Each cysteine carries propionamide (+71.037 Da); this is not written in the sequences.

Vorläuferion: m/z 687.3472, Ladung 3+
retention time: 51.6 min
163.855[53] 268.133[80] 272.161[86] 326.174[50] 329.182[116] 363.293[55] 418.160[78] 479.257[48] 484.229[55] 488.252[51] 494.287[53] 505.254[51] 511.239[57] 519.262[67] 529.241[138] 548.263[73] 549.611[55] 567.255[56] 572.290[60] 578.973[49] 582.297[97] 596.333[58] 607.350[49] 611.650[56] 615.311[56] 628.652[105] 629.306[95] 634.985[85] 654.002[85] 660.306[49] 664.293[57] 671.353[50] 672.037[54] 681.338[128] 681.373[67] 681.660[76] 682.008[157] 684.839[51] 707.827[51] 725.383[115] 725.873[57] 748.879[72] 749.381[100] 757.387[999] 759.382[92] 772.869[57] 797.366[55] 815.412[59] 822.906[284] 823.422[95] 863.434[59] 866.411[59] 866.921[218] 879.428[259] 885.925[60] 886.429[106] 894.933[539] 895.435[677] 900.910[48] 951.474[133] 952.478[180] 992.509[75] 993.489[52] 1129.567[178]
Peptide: GTLGSMPSTVHIGQSM(ox)DVVK, 90%
Molecular formula: C86H146N24O30S2
Theoretical neutral mass: 2059.0078 Da
Error: +5.8 ppm
Bond coverage: 8 of 19
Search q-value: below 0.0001
Source protein: Dedicator of cytokinesis protein 3 (DOCK3, Q8IZD9)
Taxon: Homo sapiens
Annotation: 272.161 -> b3, 329.182 -> b4, 529.241 -> b6-H2O, 582.297 -> b12-H2O(2+), 681.338 -> parent-H2O(3+), 681.660 -> parent-NH3(3+), 725.383 -> y14-CH4SO(2+), 748.879 -> y14-NH3(2+), 749.381 -> y14-NH3(2+)+i, 757.387 -> y14(2+), 822.906 -> y15(2+), 879.428 -> y8, 885.925 -> y17-H2O(2+), 886.429 -> y17-NH3(2+), 894.933 -> y17(2+), 895.435 -> y17(2+)+i, 951.474 -> y18(2+), 992.509 -> y9, 993.489 -> y19-NH3(2+), 1129.567 -> y10

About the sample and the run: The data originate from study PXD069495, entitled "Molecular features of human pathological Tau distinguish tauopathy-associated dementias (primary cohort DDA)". The sample was obtained from Homo sapiens. Sample conditions: material: cerebral cortex; clinical group: chronic traumatic encephalopathy; extract: sarkosyl-insoluble fraction. The digesting enzyme was trypsin. Measured on timsTOF Pro.